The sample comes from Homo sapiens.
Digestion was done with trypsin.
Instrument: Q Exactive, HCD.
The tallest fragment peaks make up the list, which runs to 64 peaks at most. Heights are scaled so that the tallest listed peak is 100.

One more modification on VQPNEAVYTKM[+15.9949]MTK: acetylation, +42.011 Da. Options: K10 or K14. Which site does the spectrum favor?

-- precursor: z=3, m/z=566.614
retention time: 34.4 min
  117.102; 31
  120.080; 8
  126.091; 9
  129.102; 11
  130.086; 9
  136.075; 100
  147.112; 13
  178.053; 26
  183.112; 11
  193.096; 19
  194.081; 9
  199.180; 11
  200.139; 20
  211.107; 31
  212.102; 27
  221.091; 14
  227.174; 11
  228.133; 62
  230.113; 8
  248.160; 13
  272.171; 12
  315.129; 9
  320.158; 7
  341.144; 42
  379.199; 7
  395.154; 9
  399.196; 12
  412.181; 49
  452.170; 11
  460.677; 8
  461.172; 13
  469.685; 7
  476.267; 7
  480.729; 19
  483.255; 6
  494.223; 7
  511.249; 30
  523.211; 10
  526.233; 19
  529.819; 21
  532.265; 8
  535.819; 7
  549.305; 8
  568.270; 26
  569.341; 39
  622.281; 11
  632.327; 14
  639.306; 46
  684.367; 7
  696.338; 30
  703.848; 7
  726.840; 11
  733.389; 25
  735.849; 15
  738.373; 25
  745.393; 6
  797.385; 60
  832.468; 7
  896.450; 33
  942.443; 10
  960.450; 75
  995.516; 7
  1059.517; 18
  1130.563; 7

y1 at 147.112, y2 at 248.160 and y4 at 526.233: consistent with K10, not with K14. The answer is K10, corresponding to VQPNEAVYTK[+42.0106]M[+15.9949]MTK.

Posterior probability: 0.85
Alternatives: VQPNEAVYTK[+42.0106]MM[+15.9949]TK - 0.05
Peak labels (top candidate): {"136.075": "immonium Y", "960.450": "y7", "228.133": "b2", "797.385": "y6", "412.181": "internal-PNEA", "639.306": "b6", "341.144": "internal-PNE", "896.450": "y7-64", "211.107": "b2-17", "511.249": "internal-PNEAV", "696.338": "y5", "212.102": "internal-PN", "568.270": "b5", "738.373": "b7", "733.389": "y6-64", "200.139": "a2", "480.729": "y7^2", "526.233": "y4", "1059.517": "y8", "735.849": "y12^2", "248.160": "y2", "147.112": "y1", "399.196": "y6^2", "726.840": "y12-18^2", "129.102": "y1-18", "622.281": "b6-17", "942.443": "y7-18", "315.129": "internal-NEA", "130.086": "y1-17", "126.091": "immonium K(ac)-17", "1130.563": "y9", "995.516": "y8-64", "379.199": "y3", "703.848": "y12-64^2"}